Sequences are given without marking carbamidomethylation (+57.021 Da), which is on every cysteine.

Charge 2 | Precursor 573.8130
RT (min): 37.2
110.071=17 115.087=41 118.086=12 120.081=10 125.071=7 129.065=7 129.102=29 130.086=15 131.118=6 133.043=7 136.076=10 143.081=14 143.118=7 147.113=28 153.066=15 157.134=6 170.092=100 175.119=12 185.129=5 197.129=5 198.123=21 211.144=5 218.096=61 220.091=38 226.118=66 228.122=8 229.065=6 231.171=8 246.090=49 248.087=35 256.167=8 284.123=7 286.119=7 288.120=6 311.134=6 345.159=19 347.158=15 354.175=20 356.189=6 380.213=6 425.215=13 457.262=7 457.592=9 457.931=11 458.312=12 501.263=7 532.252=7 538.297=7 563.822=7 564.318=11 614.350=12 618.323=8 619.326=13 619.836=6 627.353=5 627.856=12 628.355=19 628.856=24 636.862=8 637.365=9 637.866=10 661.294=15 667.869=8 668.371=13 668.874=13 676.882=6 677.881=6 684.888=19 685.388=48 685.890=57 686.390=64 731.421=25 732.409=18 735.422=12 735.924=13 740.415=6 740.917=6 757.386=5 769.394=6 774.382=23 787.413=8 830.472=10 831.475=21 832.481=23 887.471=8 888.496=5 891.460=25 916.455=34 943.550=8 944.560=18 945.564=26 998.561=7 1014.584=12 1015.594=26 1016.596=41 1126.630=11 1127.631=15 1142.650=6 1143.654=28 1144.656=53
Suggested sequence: AAICSGKVEIV
Est. probability: 85%
Alternatives: none in contention
Formula: C49H87N13O16S
Calculated mass: 1145.6114 Da
Error: +0.0 ppm
Matched intensity: 12%
Observed mass: 1145.611 Da
Interpreted peaks: 115.087 a2+; 118.086 y1+; 125.071 b2-H2O+; 133.043 immonium C(cam); 143.081 b2+; 231.171 y2+; 256.167 b3+; 538.297 y10++; 731.421 y7+; 769.394 b8-H2O+; 787.413 b8+; 891.460 y8+; 916.455 b9+

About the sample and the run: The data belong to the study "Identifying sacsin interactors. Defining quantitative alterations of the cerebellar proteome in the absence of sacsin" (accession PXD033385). The study covers Homo sapiens and Mus musculus. Experimental condition: strain: C57BL/6; material: cerebellum; genotype: Sacs knockout; extract: whole tissue lysate (8 M urea); method: Orbitrap Exploris 480. Peptides were generated by digestion with trypsin. The spectra were recorded with HCD fragmentation.